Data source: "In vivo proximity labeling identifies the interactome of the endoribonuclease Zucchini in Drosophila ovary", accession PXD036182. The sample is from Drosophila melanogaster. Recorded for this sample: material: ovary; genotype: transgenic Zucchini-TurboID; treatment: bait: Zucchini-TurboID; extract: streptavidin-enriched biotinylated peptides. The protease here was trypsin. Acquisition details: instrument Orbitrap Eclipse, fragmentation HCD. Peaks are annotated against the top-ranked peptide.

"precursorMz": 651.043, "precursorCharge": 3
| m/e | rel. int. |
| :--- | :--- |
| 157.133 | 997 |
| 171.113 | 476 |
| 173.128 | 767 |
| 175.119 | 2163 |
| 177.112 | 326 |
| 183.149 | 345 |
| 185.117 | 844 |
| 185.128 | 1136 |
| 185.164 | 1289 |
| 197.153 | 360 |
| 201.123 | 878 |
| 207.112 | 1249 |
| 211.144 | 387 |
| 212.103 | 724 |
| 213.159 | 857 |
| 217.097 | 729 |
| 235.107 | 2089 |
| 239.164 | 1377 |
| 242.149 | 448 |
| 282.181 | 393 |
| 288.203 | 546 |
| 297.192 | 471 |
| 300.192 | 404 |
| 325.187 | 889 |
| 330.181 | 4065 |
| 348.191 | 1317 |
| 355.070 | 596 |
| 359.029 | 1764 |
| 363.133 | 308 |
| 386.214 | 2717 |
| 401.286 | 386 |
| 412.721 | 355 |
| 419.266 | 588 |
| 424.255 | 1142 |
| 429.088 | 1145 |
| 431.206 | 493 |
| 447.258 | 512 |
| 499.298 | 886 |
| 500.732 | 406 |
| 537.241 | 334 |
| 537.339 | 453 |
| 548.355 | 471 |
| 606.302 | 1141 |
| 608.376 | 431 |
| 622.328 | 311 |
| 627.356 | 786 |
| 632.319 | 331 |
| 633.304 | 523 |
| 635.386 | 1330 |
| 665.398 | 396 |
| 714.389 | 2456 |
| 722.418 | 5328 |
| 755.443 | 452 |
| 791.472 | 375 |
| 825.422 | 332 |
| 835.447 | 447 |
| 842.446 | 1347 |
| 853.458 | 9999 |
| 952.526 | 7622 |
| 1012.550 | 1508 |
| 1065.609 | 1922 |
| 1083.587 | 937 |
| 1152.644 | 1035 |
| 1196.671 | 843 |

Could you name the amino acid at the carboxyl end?
Arginine (R)

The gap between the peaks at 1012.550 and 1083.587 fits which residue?
Subtraction gives 71.037, which matches the residue mass of alanine (A) (71.037).

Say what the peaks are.
175.119 [y1 +R] | 386.214 [y3 +PN] | 499.298 [y4 +I] | 627.356 [y5 +Q] | 714.389 [y6 +S] | 842.446 [y7 +Q] | 1012.550 [y9 +GL] | 1083.587 [y10 +A] | 1196.671 [y11 +L] | 185.128 [b2 +AL] | 755.443 [b8] | 825.422 [y7-NH3] | 412.721 [y7-H2O++] | 157.133 [a2] | 212.103 [int. PGG] | 242.149 [int. LAG] | 325.187 [int. IPN] | 424.255 [int. PGGLV] | 537.339 [int. PGGLVL]

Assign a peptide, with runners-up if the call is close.
* ALFPGGLVLAGLQSQIPNR (very high, 99%)

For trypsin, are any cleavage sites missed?
There are none.

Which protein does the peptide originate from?
Female sterile (1) M3 (fs(1)M3, Q9W451), residues 1454 to 1472.

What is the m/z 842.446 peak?
Ion y7 is the peak at m/z 842.446: the last 7 residues (QSQIPNR), charge 1+.

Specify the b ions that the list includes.
b2 and b8.